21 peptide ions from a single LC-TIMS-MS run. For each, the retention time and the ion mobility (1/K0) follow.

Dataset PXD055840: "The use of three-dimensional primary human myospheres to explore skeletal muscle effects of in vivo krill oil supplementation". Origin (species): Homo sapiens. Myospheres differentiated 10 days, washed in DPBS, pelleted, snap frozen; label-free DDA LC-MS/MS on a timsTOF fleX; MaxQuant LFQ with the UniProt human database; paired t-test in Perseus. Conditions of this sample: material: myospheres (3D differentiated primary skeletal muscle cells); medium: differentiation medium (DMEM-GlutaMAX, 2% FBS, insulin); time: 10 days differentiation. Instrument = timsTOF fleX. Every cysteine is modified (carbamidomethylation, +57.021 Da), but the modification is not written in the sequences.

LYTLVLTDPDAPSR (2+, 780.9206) RT 31.7 min; 1/K0 = 1.027
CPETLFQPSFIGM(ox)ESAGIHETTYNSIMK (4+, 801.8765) RT 34.7 min; 1/K0 = 0.991
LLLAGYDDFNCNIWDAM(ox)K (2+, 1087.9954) RT 37.9 min; 1/K0 = 1.185
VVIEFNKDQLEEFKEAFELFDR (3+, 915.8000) RT 41.9 min; 1/K0 = 1.100
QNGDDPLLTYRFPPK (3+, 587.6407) RT 29.3 min; 1/K0 = 0.858
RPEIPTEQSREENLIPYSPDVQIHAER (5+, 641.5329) RT 25.3 min; 1/K0 = 0.909
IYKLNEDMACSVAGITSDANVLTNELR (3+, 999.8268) RT 37.9 min; 1/K0 = 1.024
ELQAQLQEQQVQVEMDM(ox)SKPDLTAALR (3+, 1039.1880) RT 33.1 min; 1/K0 = 1.060
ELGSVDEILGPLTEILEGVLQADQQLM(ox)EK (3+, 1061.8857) RT 42.2 min; 1/K0 = 1.152
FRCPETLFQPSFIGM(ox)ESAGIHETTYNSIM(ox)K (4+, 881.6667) RT 32.1 min; 1/K0 = 1.021
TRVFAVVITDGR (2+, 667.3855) RT 24.9 min; 1/K0 = 0.941
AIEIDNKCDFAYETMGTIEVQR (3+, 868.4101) RT 31.6 min; 1/K0 = 1.063
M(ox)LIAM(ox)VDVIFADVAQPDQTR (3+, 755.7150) RT 40.4 min; 1/K0 = 0.973
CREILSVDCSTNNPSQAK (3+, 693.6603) RT 15.6 min; 1/K0 = 0.899
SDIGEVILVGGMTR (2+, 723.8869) RT 34.0 min; 1/K0 = 1.032
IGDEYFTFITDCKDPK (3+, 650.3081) RT 32.0 min; 1/K0 = 0.900
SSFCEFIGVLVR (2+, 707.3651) RT 40.7 min; 1/K0 = 0.946
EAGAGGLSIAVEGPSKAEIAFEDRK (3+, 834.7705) RT 28.0 min; 1/K0 = 1.070
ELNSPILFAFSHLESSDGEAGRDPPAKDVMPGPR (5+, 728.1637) RT 36.3 min; 1/K0 = 0.949
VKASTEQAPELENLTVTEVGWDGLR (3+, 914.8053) RT 34.2 min; 1/K0 = 1.008
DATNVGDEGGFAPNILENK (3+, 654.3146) RT 31.0 min; 1/K0 = 0.882